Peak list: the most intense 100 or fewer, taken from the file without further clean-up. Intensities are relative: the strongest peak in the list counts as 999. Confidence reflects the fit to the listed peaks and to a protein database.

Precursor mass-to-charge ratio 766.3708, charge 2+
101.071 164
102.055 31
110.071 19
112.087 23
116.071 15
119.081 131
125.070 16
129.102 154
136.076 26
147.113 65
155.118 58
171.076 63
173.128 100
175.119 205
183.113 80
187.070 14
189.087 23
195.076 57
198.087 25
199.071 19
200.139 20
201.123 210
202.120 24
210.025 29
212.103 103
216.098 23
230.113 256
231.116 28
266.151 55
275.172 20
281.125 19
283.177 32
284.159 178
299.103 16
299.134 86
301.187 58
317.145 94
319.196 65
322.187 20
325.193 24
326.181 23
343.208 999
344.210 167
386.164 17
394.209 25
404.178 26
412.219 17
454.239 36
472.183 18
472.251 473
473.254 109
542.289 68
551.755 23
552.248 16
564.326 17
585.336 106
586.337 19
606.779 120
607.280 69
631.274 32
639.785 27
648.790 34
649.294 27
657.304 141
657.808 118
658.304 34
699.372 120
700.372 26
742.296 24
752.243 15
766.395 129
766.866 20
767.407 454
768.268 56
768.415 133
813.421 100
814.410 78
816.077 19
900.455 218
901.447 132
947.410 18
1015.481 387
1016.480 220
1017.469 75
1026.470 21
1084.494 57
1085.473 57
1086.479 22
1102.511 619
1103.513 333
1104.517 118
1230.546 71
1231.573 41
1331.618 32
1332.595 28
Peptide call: LSTQSN(deam)SNNIEPAR [80%]; or LSTQSNSN(deam)NIEPAR [20%]
Source protein: E3 ubiquitin-protein ligase TRIP12 (TRIP12, Q14669) | Protein positions: 1053-1066 | Observed mass: 1530.727 Da
Ions assigned, assuming the first: 101.071 -> imm Q; 102.055 -> imm E; 112.087 -> imm R-NH3; 171.076 -> int ST-H2O; 173.128 -> a2; 175.119 -> y1; 183.113 -> b2-H2O; 189.087 -> int ST; 198.087 -> int QS-H2O; 201.123 -> b2; 202.120 -> int TQ-CO; 212.103 -> int TQ-H2O; 216.098 -> int QS; 230.113 -> int TQ; 231.116 -> int TQ M+1; 284.159 -> b3-H2O; 299.134 -> int STQ-H2O; 317.145 -> int STQ; 326.181 -> y3-NH3; 343.208 -> y3; 344.210 -> y3 M+1; 404.178 -> int STQS; 412.219 -> b4-H2O; 454.239 -> y4-H2O; 472.251 -> y4; 473.254 -> y4 M+1; 551.755 -> y10^2; 585.336 -> y5; 586.337 -> y5 M+1; 606.779 -> y11-H2O^2; 607.280 -> y11-H2O^2 M+1; 657.304 -> y12-H2O^2; 657.808 -> y12-H2O^2 M+1; 658.304 -> y12-H2O^2 M+2; 699.372 -> y6; 700.372 -> y6 M+1; 813.421 -> y7; 900.455 -> y8; 947.410 -> b9; 1015.481 -> y9; 1016.480 -> y9 M+1; 1084.494 -> y10-H2O; 1102.511 -> y10; 1103.513 -> y10 M+1; 1104.517 -> y10 M+2; 1331.618 -> y12

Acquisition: Source species: Homo sapiens. Recorded for this sample: strain: primary erythroid progenitor (CFU-E) cells; material: whole cell lysate; clinical group: healthy donor; treatment: unstimulated, growth factor deprived; method: label-free LC-MS/MS, Q Exactive. Digestion of the proteins employed trypsin. Fragmentation technique: HCD.